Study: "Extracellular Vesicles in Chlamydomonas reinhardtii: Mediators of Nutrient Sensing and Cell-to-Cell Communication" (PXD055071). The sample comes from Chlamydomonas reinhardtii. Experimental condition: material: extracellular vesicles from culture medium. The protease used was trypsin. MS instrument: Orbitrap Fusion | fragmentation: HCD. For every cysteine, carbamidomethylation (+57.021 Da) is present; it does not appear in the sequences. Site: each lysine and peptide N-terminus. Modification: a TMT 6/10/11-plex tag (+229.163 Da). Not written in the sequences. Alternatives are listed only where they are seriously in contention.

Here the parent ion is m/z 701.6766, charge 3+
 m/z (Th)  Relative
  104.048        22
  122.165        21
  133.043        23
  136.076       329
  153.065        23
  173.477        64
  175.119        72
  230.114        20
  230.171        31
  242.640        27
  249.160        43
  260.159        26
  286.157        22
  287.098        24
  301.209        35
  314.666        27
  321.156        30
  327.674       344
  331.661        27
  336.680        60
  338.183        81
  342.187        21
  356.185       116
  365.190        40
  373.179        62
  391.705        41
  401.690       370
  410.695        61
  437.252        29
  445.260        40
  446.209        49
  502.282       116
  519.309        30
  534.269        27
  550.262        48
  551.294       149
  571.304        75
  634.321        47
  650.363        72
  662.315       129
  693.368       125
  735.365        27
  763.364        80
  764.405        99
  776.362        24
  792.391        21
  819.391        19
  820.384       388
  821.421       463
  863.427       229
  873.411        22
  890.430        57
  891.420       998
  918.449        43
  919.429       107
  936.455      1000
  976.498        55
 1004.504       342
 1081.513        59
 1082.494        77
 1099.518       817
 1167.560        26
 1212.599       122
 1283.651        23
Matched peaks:
ion	m/z
y8	936.455
b8	891.420
y9	1099.518
y7	821.421
b7	820.384
b9	1004.504
imm. Y	136.076
a8	863.427
y4	551.294
b5	662.315
y10	1212.599
b4	502.282
y8-NH3	919.429
y6	764.405
y2	338.183
b6	763.364
y9-NH3	1082.494
y5	650.363
y1	175.119
y9++	550.262
a5	634.321
b3	445.260
b1	301.209
tag ion	230.171
y2-NH3	321.156
y3	437.252
a6	735.365
y4-NH3	534.269
b10	1167.560
int N(+0.98)GN	287.098
imm. C(cam)	133.043
a7	792.391
int TGA	230.114
Possible identities:
* AGSGCTGALYN(+0.98)GNVNVYR, probability 0.99
Molecular formula: C86[13C]4H140N25[15N]O30S
Theoretical neutral mass: 2102.0054 Da
Precursor neutral mass: 2102.008 Da
Stretches of unproven order: G2-S3